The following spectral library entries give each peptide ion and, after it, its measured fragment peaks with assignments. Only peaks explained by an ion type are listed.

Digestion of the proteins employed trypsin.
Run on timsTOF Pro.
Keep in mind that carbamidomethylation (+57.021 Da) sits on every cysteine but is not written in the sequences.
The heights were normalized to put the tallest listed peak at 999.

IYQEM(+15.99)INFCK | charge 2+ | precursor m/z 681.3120
MZ 249.160 INT 98 (a_2+); MZ 307.142 INT 195 (y_2+); MZ 421.171 INT 145 (YQE internal); MZ 534.728 INT 71 (y_8-NH3++); MZ 568.250 INT 389 (y_4+)
MZ 616.264 INT 123 (y_9-NH3++); MZ 828.374 INT 268 (y_6+); MZ 939.392 INT 96 (y_7-H2O+); MZ 957.408 INT 593 (y_7+); MZ 1067.449 INT 321 (y_8-H2O+)
MZ 1085.475 INT 999 (y_8+); MZ 1184.540 INT 77 (y_9-CH4SO+); MZ 1230.525 INT 103 (y_9-H2O+); MZ 1248.546 INT 420 (y_9+)
Confidence in the match: 0.99